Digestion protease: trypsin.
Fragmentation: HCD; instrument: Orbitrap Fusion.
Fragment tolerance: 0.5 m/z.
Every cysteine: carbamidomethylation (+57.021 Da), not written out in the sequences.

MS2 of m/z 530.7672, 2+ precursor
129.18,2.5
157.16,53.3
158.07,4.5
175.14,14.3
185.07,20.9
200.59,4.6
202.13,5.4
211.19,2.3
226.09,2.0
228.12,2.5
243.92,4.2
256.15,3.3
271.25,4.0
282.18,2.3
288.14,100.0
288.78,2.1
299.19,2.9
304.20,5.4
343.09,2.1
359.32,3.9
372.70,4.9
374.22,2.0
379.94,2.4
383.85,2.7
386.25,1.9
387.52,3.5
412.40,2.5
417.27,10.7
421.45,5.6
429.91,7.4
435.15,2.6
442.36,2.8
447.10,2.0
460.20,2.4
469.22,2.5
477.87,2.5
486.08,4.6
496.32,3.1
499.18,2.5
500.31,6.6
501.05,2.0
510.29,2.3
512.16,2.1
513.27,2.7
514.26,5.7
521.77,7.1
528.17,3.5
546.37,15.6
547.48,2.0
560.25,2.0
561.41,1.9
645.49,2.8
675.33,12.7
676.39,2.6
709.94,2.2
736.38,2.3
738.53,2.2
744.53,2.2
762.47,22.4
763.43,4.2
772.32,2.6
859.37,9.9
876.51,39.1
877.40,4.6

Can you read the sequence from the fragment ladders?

Precursor m/z = 530.7672, charge = 2+, neutral mass = 1059.520 Da.

y ions read from the C-terminal end; the starting point is water plus a proton (19.018):
y1 175.14: +156.12 = R
y2 304.20: +129.06 = E
y3 417.27: +113.07 = L/I
y4 546.37: +129.10 = E
y5 675.33: +128.96 = E
y6 762.47: +87.14 = S
y7 876.51: +114.04 = N
Whole peptide (MH+) minus the last y ion: 184.02 = a gap that may be A + L/I, or P + S (this step gives no order)

b series read N-terminus first; origin at a proton (1.007):
b2 185.07: +184.06 = a gap that may be A + L/I, or P + S (this step gives no order)
b3 299.19: +114.12 = N
b4 386.25: +87.06 = S

That gives (184.06 Da)NSEELER; these steps do not settle the rest. Mass does not tell L from I, so L stands for either.

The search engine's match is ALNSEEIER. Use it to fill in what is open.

- AL: calculated 184.121, observed 184.06
Its calculated mass is 1059.520 Da, and the precursor gives 1059.520.

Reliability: 99%
Fragment matches: {"157.16": "a2 or y1-18", "175.14": "y1", "185.07": "b2", "271.25": "a3", "282.18": "b3-17", "299.19": "b3", "304.20": "y2", "386.25": "b4", "417.27": "y3", "546.37": "y4", "547.48": "y4 iso1", "675.33": "y5", "676.39": "y5 iso1", "762.47": "y6", "763.43": "y6 iso1", "859.37": "y7-17", "876.51": "y7", "877.40": "y7 iso1"}